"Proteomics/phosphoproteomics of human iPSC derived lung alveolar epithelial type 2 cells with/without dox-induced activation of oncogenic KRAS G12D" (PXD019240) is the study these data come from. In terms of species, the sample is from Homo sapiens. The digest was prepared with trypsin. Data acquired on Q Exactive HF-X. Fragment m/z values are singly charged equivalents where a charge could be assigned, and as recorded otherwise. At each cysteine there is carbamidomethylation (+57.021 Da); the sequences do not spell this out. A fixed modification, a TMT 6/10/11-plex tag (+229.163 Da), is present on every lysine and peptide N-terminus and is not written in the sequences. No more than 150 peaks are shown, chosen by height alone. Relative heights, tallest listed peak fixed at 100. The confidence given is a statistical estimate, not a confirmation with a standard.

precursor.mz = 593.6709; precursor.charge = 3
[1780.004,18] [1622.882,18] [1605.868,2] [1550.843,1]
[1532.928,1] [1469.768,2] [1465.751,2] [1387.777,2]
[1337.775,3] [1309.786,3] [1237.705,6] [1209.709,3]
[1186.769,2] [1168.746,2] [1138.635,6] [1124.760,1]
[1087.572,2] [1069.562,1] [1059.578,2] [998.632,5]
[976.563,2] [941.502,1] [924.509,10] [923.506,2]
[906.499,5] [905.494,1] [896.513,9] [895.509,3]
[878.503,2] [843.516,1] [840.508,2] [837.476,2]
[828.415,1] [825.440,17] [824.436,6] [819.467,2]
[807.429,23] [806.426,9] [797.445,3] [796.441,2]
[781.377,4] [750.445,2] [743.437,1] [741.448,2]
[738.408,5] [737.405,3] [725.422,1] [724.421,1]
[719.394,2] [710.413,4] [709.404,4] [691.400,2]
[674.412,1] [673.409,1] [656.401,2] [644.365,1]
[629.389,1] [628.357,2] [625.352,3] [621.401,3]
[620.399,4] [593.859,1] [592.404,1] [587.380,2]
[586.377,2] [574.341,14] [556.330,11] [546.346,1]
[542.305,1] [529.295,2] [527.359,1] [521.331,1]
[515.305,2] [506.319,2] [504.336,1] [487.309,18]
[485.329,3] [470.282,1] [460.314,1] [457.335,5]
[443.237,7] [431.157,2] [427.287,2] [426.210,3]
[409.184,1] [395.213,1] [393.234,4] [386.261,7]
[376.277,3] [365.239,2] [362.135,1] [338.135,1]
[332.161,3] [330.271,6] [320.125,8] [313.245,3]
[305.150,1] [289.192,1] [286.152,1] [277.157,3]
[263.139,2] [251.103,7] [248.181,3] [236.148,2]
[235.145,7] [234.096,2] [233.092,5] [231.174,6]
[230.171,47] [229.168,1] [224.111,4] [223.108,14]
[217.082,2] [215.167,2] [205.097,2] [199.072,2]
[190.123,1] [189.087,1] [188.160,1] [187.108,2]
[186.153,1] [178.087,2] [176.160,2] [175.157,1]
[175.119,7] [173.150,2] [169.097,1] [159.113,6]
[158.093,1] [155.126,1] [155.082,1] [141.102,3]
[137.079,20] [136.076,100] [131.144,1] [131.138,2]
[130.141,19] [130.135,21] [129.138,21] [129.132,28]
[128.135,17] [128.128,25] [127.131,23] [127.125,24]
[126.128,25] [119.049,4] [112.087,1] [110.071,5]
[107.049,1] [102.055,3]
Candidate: YLCDKVVPGNR
Reliability: 99%
Not ruled out: none
Elemental formula: C73[13C]8H133N19[15N]2O21S | Bonds covered: 7 of 10 | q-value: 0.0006 | Observed mass: 1777.991 Da
Peak annotations:
- 175.12: y1
- 443.24: y4
- 542.31: y5
- 998.63: y7
- 393.23: b1
- 506.32: b2
- 781.38: b4
- 1138.64: b5
- 1237.71: b6
- 158.09: y1-NH3
- 426.21: y4-NH3
- 365.24: a1
- 1209.71: a6
- 112.09: imm. R-NH3
- 136.08: imm. Y
- 230.17: intact tag
- 126.13: tag reporter
- 127.13: tag reporter
- 127.13: tag reporter
- 128.13: tag reporter
- 128.14: tag reporter
- 129.13: tag reporter
- 129.14: tag reporter
- 130.14: tag reporter
- 130.14: tag reporter
- 131.14: tag reporter
- 131.14: tag reporter
- 137.08: imm. Y isotope
- 231.17: intact tag isotope